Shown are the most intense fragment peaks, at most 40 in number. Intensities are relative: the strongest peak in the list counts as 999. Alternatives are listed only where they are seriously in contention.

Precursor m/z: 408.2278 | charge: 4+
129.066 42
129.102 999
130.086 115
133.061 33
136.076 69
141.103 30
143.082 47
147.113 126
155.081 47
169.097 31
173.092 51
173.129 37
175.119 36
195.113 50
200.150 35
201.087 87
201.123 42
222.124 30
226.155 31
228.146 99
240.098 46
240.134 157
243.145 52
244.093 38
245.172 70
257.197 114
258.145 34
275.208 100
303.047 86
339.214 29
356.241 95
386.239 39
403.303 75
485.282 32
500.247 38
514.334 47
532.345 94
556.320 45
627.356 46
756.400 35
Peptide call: AADKAVAMVMKEIPR
Confidence: fairly confident
Alternative assignments: n/a
PTMs: none | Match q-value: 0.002 | Source protein: PEX5-related protein (PEX5L, Q8IYB4) | Protein positions: 37-51 | Organism: Homo sapiens | Neutral mass: 1628.882 Da
Ion assignments:
b2	143.082
y1	175.119
b3-H2O	240.098
b6	556.320
b7	627.356
y6-NH3	756.400

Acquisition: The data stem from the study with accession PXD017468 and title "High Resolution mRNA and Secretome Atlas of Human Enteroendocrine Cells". Sampled organism(s): Homo sapiens. The sample: material: organoid conditioned medium; treatment: forskolin; dose: 10 µM; time: 24 h secretion after 5 days differentiation; extract: 10 kDa filtrate, endogenous peptides. For digestion, trypsin was used. For these measurements the instrument was Q Exactive HF and fragmentation was done by HCD.